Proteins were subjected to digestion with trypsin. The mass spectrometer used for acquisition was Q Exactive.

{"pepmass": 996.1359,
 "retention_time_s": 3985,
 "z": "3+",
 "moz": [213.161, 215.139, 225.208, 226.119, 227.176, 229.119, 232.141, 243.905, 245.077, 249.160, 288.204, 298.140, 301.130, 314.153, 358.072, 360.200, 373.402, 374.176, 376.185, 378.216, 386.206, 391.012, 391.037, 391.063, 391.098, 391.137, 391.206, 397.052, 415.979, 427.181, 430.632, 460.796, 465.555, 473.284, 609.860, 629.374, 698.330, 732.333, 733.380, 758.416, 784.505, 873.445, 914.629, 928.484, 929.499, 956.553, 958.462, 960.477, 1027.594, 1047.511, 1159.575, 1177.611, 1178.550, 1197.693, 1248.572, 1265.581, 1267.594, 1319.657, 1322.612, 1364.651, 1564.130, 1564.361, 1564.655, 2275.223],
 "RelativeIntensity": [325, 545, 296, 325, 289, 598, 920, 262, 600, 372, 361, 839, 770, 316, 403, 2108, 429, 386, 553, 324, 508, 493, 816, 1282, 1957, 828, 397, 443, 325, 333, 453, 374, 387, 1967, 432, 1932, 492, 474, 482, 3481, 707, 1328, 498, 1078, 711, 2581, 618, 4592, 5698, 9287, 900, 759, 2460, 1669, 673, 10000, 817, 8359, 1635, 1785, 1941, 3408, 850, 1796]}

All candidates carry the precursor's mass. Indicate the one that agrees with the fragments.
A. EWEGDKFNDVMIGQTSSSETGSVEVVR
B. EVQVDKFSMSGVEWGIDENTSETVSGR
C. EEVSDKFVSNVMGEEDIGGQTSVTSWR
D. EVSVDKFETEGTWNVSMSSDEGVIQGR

Which one? D, EVSVDKFETEGTWNVSMSSDEGVIQGR. Matched b and y ions per candidate: 0 for A, 3 for B, 1 for C and 13 for D.

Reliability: confident
Interpreted peaks:
232.141	y2 +GR
360.200	y3 +Q
473.284	y4 +I
629.374	y6 +GV
758.416	y7 +E
873.445	y8 +D
960.477	y9 +S
1047.511	y10 +S
1178.550	y11 +M
1265.581	y12 +S
1364.651	y13 +V
229.119	b2 +EV
1322.612	b12
298.140	b3-H2O
213.161	VI internal
245.077	DE internal
301.130	WN internal